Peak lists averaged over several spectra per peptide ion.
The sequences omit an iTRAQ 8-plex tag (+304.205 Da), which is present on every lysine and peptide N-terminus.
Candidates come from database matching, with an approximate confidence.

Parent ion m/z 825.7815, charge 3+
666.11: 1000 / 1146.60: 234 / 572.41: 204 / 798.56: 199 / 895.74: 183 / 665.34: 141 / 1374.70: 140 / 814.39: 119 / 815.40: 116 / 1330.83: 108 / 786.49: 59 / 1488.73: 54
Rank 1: IKHDIDTETQDIPDAR, 90%
Calculated mass: 2474.3226 Da
Protein: Probable ATP synthase 24 kDa subunit, mitochondrial (At2g21870, Q9SJ12)
Protein positions: 103-118
Taxon: Arabidopsis thaliana
Stretches of unproven order: I1-H3, D4-D6, T7-T9, D11-R16
Identified fragments:
| m/z | ion |
|---|---|
| 666.11 | b6²⁺ |
| 814.39 | y7 |
| 895.74 | b10²⁺ |
| 1330.83 | b6 |
| 1488.73 | y13 |

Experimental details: In terms of species, the sample is from Arabidopsis thaliana. Fragment ions were generated by CID. Expect fragment mass errors of up to 0.5 m/z.